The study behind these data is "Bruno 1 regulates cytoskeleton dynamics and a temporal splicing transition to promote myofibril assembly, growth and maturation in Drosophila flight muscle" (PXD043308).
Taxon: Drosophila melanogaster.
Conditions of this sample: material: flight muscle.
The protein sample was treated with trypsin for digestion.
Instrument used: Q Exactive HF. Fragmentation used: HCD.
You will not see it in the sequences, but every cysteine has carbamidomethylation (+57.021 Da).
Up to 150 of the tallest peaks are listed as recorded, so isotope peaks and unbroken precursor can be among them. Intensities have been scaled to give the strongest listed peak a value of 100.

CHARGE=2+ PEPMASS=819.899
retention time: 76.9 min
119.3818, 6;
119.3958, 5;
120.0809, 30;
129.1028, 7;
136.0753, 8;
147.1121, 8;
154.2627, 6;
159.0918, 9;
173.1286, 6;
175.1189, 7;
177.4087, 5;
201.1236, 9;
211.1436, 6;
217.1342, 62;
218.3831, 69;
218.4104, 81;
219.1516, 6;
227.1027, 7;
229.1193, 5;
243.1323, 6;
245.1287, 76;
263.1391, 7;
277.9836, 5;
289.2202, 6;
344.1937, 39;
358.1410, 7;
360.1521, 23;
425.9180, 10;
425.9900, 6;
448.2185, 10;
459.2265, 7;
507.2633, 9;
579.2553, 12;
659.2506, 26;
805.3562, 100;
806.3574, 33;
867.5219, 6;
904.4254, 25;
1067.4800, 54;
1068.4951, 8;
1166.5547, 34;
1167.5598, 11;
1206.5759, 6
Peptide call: IDPFVYVPEMWDK, 99%
PTMs: none
Share of listed intensity explained: 54%
Precursor neutral mass: 1637.783 Da
Stretches of unproven order: I1-D2, P3-F4, P8-E9, W11-D12
Explained peaks: imm. F (120.0809), y1-H2O (129.1028), imm. Y (136.0753), y1 (147.1121), imm. W (159.0918), a2 (201.1236), b2 (229.1193), int PFV (344.1937), int PEM (358.1410), int DPF (360.1521), y3 (448.2185), int DPFV (459.2265), int PFVY (507.2633), y4 (579.2553), int PEMWD (659.2506), y6 (805.3562), y6 M+1 (806.3574), y7 (904.4254), y8 (1067.4800), y9 (1166.5547), y9 M+1 (1167.5598)